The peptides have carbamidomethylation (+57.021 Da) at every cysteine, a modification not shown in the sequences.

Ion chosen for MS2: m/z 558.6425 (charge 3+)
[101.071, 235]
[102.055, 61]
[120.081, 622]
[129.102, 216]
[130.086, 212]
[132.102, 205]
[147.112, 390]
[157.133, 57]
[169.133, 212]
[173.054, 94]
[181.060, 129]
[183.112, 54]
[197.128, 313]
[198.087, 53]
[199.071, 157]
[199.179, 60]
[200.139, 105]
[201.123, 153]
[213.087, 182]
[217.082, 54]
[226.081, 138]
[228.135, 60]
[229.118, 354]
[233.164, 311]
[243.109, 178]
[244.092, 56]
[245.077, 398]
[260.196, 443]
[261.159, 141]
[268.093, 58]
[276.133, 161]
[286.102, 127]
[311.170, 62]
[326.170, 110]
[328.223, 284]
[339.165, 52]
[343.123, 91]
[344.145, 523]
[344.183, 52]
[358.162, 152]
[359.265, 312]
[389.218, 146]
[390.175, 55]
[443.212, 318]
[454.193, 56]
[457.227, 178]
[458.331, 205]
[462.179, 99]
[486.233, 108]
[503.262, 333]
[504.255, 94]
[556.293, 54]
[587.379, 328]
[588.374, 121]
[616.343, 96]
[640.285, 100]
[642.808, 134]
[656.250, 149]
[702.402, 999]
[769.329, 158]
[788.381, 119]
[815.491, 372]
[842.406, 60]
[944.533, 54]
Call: IFQNLDGALDEVVLK (confidence 80%) or IFQNLN(+0.98)GALDEVVLK (confidence 10%)
More than one sequence is compatible with the scan.
Neutral mass: 1672.906 Da
Annotation for the first candidate: 101.071 = imm(Q) | 102.055 = imm(E) | 120.081 = imm(F) | 129.102 = y1-H2O | 130.086 = y1-NH3 | 147.112 = y1 | 173.054 = internal DG | 200.139 = internal NL-CO | 201.123 = internal LD-CO | 217.082 = internal DE-CO | 228.135 = internal NL | 229.118 = internal LD | 233.164 = a2 | 243.109 = internal QN | 244.092 = internal DGA | 245.077 = internal DE | 260.196 = y2 | 261.159 = b2 | 276.133 = internal FQ | 344.145 = internal DEV | 358.162 = internal LDE | 359.265 = y3 | 389.218 = b3 | 390.175 = internal FQN | 443.212 = internal DEVV | 457.227 = internal LDEV | 458.331 = y4 | 486.233 = b4-NH3 | 503.262 = b4 | 587.379 = y5 | 616.343 = b5 | 702.402 = y6 | 788.381 = b7 | 815.491 = y7 | 842.406 = b8-NH3

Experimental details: Sample: Homo sapiens. Sample conditions: run type: fraction series; strain: MHCC97H; material: cells; health: hepatocellular carcinoma; method: Q Exactive, data-dependent LC-MS/MS. Fragmented using HCD.